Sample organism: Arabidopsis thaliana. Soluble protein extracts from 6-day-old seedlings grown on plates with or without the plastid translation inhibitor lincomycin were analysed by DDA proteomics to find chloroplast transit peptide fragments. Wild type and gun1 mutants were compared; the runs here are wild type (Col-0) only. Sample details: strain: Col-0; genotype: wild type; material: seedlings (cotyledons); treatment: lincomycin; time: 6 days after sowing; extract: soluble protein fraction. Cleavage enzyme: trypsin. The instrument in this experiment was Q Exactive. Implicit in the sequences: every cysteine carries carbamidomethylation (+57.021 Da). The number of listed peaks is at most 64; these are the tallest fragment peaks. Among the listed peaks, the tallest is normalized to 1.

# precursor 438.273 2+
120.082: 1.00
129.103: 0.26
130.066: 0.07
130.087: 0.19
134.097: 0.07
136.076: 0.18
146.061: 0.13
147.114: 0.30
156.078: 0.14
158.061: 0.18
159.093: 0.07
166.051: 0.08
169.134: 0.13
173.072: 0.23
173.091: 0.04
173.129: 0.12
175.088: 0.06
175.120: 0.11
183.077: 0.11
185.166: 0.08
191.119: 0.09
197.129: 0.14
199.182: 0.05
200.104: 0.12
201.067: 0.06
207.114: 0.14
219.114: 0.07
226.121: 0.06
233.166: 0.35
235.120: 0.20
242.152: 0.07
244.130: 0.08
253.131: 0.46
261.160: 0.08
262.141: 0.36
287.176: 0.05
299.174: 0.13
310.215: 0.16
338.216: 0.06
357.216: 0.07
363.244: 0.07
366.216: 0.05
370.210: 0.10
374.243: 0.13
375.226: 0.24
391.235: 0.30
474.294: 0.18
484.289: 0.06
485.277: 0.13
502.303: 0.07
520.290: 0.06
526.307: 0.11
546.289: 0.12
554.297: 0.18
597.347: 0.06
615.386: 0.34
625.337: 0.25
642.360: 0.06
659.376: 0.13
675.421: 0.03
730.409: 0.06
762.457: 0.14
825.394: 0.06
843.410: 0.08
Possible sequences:
1. LFLQQVK [0.95]
Order taken from the database: Q5-V6
Assigned peaks: [(147.114, "y1"), (615.386, "y5"), (762.457, "y6"), (261.160, "b2"), (374.243, "b3"), (502.303, "b4"), (129.103, "y1-18"), (130.087, "y1-17"), (357.216, "y3-17"), (484.289, "b4-18"), (485.277, "b4-17"), (233.166, "a2"), (370.210, "internal-LQQ"), (120.082, "immonium F")]